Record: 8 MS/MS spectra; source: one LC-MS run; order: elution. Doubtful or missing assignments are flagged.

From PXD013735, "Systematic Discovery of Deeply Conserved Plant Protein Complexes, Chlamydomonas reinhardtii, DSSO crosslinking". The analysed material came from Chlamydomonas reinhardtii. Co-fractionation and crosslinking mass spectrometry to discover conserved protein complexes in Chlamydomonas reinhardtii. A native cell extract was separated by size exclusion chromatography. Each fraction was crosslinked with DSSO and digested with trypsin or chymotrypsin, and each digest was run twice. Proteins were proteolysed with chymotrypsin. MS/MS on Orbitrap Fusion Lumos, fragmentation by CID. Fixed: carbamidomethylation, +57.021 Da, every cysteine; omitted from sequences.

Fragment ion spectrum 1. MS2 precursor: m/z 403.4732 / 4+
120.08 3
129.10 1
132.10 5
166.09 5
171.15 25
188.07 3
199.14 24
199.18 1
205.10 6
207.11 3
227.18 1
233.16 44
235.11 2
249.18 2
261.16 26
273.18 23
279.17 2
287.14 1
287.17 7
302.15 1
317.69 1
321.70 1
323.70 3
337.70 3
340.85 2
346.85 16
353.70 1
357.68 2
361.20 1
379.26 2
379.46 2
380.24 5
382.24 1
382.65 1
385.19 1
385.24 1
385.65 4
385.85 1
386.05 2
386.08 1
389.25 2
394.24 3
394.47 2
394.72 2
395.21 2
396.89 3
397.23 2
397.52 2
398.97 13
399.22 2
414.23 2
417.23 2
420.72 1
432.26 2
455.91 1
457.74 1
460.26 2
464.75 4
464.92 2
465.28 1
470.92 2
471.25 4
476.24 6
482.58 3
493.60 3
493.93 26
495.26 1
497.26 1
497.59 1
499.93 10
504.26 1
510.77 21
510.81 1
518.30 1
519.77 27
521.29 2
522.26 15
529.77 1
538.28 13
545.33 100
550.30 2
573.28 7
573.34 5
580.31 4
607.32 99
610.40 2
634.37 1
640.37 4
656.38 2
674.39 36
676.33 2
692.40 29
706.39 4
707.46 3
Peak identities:
166.09  y1 +F
420.72  y7(2+)
471.25  y8(2+) +T
519.77  y9(2+) +P
346.85  y9(3+)
470.92  y12(3+) +KMI
499.93  y13(3+) +S
460.26  b4
573.34  b5 +I
287.17  b5(2+)
510.77  y9-H2O(2+)
432.26  a4
398.97  prec-H2O(4+)
399.22  prec-NH3(4+)
120.08  imm(F)
Peptide matches:
1. ISKMIPTADKGRFF [very high]
Formula: C74H119N19O19S
Calculated mass: 1609.8650 Da
Mass error: -0.8 ppm
Explained intensity: 16%
Cleavages seen: 7 of 13
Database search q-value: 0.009

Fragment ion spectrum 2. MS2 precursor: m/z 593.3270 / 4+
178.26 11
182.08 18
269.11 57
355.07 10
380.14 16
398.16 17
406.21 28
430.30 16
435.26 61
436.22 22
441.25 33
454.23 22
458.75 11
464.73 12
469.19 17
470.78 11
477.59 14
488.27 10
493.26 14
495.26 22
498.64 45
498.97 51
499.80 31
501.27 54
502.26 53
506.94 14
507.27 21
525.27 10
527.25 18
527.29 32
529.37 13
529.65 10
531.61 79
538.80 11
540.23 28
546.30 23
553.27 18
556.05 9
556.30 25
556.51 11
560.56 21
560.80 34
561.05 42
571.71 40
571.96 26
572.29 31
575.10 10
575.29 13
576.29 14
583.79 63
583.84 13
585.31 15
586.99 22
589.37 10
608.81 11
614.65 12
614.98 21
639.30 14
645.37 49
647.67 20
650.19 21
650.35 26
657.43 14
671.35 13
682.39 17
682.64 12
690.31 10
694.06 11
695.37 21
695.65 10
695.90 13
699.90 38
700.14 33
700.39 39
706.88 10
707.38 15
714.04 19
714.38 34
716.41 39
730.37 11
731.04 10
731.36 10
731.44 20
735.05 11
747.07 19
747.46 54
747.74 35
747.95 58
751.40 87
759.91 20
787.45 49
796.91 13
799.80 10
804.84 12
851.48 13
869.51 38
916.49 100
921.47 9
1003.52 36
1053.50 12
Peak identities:
430.30  y4
529.37  y5 +V
657.43  y7 +GA
869.51  y9 +PD
435.26  y9(2+)
470.78  y10(2+) +A
608.81  b10(2+)
406.21  b10(3+)
477.59  b12(3+) +IT
751.40  b13(2+) +A
501.27  b13(3+)
571.96  b15(3+) +PD
921.47  b17(2+) +GA
614.65  b17(3+)
647.67  b18(3+) +V
671.35  b19(3+) +A
714.04  b20(3+) +K
747.07  b21(3+) +V
706.88  b12-H2O(2+)
572.29  b15(3+)+i
614.98  b17(3+)+i
707.38  b12-H2O(2+)+i
714.38  b20(3+)+i
Peptide matches:
1. RRSTRYPPSDITAPDGAVAKVL [high]
Formula: C103H172N32O32
Calculated mass: 2369.2815 Da
Mass error: -1.1 ppm
Explained intensity: 23%
Cleavages seen: 9 of 21
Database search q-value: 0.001

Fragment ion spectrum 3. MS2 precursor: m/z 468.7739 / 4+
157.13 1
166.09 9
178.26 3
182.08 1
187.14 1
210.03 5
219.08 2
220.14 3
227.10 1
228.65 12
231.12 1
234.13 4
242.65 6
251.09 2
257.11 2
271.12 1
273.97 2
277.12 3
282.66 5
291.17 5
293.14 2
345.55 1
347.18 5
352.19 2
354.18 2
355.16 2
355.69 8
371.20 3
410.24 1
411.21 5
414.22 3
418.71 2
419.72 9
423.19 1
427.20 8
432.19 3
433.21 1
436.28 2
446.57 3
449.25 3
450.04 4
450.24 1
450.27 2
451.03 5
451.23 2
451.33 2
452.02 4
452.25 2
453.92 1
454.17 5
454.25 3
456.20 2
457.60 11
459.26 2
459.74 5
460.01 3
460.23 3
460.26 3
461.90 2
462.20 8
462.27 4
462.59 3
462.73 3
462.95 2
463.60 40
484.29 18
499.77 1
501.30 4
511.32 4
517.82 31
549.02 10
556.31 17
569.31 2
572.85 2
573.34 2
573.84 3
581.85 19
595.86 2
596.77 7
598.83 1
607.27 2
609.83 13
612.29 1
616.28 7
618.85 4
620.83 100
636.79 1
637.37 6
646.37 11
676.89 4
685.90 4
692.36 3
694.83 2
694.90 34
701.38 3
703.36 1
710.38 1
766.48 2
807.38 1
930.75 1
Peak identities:
166.09  y1 +F
517.82  y9(2+)
345.55  y9(3+)
581.85  y10(2+) +Q
646.37  y11(2+) +E
694.90  y12(2+) +P
463.60  y12(3+)
501.30  y13(3+) +L
371.20  b4
484.29  b5 +L
242.65  b5(2+)
291.17  b6(2+) +P
710.38  b7 +E
355.69  b7(2+)
419.72  b8(2+) +Q
573.34  y10-NH3(2+)
637.37  y11-H2O(2+)
685.90  y12-H2O(2+)
354.18  b4-NH3
234.13  b5-NH3(2+)
282.66  b6-NH3(2+)
347.18  b7-NH3(2+)
411.21  b8-NH3(2+)
459.74  b9-NH3(2+)
227.10  internal PE
355.16  internal PEQ
Peptide matches:
1. GKGQLPEQPVVVKAKFF [high]
Formula: C89H142N22O22
Calculated mass: 1871.0669 Da
Mass error: -0.2 ppm
Explained intensity: 41%
Cleavages seen: 6 of 16
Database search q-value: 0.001

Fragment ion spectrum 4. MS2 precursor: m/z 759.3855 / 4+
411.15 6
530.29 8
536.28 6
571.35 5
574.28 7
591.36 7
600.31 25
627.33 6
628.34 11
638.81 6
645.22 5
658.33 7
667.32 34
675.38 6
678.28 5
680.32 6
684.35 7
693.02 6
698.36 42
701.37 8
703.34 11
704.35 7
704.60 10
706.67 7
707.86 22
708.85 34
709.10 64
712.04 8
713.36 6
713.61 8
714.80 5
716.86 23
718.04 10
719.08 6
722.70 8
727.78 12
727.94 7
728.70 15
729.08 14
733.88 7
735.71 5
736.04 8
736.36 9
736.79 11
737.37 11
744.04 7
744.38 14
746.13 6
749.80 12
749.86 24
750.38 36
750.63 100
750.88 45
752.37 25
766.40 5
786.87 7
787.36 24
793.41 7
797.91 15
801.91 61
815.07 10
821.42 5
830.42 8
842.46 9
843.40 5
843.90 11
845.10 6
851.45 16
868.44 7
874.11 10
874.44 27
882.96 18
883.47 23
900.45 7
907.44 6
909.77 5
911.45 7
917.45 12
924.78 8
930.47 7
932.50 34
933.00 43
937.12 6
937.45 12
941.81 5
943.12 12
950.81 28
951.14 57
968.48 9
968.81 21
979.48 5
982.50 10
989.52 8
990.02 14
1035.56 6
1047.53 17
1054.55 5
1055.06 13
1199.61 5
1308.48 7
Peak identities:
574.28  y10(2+)
638.81  y11(2+) +E
667.32  y12(2+) +G
752.37  y14(2+) +AV
930.47  y18(2+)
735.71  y21(3+) +PTF
821.42  y23(3+) +EK
845.10  y24(3+) +A
874.11  y25(3+) +S
950.81  y27(3+) +TE
713.36  y27(4+)
830.42  b8
766.40  b15(2+)
851.45  b17(2+) +AV
744.04  b22(3+)
968.48  b28(3+)
658.33  b13-H2O(2+)
707.86  b14-H2O(2+)
793.41  b16-NH3(2+)
842.46  b17-H2O(2+)
713.61  y27(4+)+i
736.04  y21(3+)+i
744.38  b22(3+)+i
874.44  y25(3+)+i
951.14  y27(3+)+i
968.81  b28(3+)+i
Peptide matches:
1. LATESAEKPTFGTVVAVGEGREDEETKAL [very high]
Formula: C130H212N34O49
Calculated mass: 3033.5142 Da
Mass error: -0.4 ppm
Explained intensity: 25%
Cleavages seen: 12 of 28
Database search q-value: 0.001

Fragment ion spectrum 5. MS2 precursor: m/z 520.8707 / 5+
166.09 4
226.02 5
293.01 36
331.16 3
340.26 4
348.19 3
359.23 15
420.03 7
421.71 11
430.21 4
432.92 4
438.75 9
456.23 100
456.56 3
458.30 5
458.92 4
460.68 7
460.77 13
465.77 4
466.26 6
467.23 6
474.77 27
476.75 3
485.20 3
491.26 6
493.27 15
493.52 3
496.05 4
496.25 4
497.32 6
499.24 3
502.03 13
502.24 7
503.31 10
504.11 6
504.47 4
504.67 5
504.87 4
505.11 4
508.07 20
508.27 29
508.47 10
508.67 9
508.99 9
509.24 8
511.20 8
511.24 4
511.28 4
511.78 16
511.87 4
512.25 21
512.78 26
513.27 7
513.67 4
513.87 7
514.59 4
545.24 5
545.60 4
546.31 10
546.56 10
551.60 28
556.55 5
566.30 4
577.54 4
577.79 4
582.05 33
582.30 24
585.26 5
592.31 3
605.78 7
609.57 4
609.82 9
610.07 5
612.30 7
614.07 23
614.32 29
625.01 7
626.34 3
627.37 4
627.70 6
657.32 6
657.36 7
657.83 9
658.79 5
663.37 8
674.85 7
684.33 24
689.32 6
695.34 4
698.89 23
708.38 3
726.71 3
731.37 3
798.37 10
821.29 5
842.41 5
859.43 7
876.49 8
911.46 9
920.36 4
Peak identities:
474.77  y9(2+)
674.85  y13(2+)
684.33  b11(2+)
456.56  b11(3+)
513.27  b13(3+) +IG
551.60  b14(3+) +D
465.77  y9-H2O(2+)
466.26  y9-NH3(2+)
508.07  prec-CH4SO(5+)
508.27  prec-CH4SO(5+)+i
508.47  prec-CH4SO(5+)+2i
508.67  prec-CH4SO(5+)+3i
Peptide matches:
1. FKSSREELM[+15.9949]KDIGDLSKKISGSE [low]

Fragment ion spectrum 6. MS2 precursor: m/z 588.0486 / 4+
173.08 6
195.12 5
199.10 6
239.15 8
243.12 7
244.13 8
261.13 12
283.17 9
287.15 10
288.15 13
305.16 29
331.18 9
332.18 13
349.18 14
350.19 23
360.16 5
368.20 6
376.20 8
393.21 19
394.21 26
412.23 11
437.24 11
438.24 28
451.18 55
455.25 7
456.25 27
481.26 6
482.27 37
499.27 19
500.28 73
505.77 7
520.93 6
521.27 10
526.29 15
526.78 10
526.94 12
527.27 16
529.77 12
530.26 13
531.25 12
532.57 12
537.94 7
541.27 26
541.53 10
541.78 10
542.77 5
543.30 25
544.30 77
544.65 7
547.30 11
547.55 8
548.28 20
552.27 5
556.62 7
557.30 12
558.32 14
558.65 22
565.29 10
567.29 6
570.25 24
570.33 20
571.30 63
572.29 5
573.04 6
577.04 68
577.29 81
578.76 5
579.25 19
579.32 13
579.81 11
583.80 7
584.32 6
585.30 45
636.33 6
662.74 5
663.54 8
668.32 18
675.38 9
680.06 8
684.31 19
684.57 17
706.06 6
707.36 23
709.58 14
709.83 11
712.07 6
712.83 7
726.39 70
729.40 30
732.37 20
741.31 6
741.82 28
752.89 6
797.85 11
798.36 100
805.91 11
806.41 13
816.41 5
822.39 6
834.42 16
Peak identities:
636.33  y4
707.36  y5 +A
822.39  y6 +D
668.32  y10(2+)
732.37  y11(2+) +K
805.91  y12(2+) +F
834.42  y13(2+) +G
556.62  y13(3+)
456.25  b4
585.30  b5 +E
572.29  b10(2+)
548.28  b14(3+)
567.29  b5-H2O
583.80  prec-NH3(4+)
806.41  y12(2+)+i
Peptide matches:
1. TPRTEPGFKERVEDAFQRW [high]
Formula: C105H157N31O31
Calculated mass: 2348.1662 Da
Mass error: -0.4 ppm
Explained intensity: 13%
Cleavages seen: 10 of 18
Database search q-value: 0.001

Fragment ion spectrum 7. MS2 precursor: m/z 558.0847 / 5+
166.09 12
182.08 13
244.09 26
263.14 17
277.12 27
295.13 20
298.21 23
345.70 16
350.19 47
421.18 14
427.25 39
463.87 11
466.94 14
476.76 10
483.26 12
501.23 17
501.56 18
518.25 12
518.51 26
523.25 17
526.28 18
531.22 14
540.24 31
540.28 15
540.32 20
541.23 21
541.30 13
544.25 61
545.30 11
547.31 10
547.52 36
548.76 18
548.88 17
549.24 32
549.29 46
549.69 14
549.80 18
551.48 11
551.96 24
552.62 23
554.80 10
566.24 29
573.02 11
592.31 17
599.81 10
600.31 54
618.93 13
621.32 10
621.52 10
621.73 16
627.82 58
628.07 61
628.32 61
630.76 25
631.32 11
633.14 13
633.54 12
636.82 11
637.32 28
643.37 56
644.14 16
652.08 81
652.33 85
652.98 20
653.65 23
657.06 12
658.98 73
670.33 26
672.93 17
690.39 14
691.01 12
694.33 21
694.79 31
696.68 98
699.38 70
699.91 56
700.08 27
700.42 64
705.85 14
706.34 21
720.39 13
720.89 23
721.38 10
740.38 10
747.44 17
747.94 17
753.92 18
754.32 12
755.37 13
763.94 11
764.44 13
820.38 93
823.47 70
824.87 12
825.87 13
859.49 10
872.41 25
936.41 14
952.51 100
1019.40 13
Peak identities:
182.08  y1 +Y
600.31  y5
699.38  y6 +V
350.19  y6(2+)
643.37  y11(2+)
699.91  y12(2+) +L
466.94  y12(3+)
763.94  y13(2+) +Q
566.24  b10(2+)
630.76  b11(2+) +E
694.79  b12(2+) +Q
501.23  b13(3+) +L
824.87  b14(2+) +F
658.98  b17(3+) +KPT
696.68  b18(3+) +L
501.56  b13(3+)+i
700.42  y12(2+)+i
764.44  y13(2+)+i
Peptide matches:
1. HQDSEHQPTAEQLFKPTLVAHLPY [high]
Formula: C126H188N34O38
Calculated mass: 2785.3824 Da
Mass error: +1.7 ppm
Explained intensity: 26%
Cleavages seen: 9 of 23
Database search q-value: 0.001

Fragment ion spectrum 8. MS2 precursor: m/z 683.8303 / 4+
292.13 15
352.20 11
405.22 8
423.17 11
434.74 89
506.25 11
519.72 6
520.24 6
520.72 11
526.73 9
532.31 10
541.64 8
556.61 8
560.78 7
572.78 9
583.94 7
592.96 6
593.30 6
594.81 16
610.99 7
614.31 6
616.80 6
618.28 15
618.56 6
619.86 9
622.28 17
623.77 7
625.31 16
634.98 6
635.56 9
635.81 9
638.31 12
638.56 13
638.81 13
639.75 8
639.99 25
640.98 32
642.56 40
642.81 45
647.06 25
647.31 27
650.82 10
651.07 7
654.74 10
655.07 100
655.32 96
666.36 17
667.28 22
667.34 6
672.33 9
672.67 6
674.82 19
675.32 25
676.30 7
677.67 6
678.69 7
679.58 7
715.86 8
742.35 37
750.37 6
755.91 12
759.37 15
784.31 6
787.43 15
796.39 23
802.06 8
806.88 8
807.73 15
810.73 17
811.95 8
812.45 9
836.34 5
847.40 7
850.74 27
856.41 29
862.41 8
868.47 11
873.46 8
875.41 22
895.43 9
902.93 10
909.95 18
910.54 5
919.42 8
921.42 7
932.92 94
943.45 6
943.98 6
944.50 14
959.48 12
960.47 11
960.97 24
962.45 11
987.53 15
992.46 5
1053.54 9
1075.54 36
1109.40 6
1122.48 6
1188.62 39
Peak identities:
868.47  y8
434.74  y8(2+)
560.78  y10(2+) +HD
625.31  y11(2+) +E
556.61  y14(3+) +RFD
614.31  y21(4+)
655.07  y22(4+) +Y
742.35  b12(2+)
806.88  b13(2+) +E
875.41  b14(2+) +H
583.94  b14(3+)
932.92  b15(2+) +D
622.28  b15(3+)
810.73  b21(3+)
856.41  b22(3+) +H
616.80  y11-NH3(2+)
1075.54  y19-NH3(2+)
679.58  prec-NH3(4+)
655.32  y22(4+)+i
Peptide matches:
1. DYRMGTLIDRFDEHDGPVRGVHF [high]
Formula: C120H178N36O36S
Calculated mass: 2731.2925 Da
Mass error: -0.2 ppm
Explained intensity: 38%
Cleavages seen: 9 of 22
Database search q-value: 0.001